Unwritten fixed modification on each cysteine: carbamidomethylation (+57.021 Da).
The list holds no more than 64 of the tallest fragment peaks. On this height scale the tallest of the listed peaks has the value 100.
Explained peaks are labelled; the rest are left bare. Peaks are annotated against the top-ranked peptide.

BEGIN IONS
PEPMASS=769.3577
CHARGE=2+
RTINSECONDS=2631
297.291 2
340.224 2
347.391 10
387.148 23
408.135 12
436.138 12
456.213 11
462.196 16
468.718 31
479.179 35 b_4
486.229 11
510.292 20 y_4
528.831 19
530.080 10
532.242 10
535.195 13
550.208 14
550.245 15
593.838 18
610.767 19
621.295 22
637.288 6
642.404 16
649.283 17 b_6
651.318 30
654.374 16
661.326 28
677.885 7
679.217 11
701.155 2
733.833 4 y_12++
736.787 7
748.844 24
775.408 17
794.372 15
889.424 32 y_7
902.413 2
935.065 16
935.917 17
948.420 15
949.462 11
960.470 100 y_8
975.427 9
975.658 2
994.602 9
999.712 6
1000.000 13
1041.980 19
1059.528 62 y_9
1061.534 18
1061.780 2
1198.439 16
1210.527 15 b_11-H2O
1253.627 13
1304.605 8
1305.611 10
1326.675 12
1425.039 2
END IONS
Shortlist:
1. AYDEVADYTSLYK | fairly high
Modifications: none | Elemental formula: C70H100N14O25 | Monoisotopic mass: 1536.6984 Da | Error: +1.6 ppm | Bonds covered: 5 of 12 | Residues whose order the peaks leave open: Y2-E4, D7-T9, S10-K13

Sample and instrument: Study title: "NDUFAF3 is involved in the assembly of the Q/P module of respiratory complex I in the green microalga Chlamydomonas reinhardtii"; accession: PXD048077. Species: Chlamydomonas reinhardtii. Sample conditions: material: purified mitochondria; extract: immunoprecipitation eluate. Cleaved with trypsin. Spectra were acquired on Q Exactive.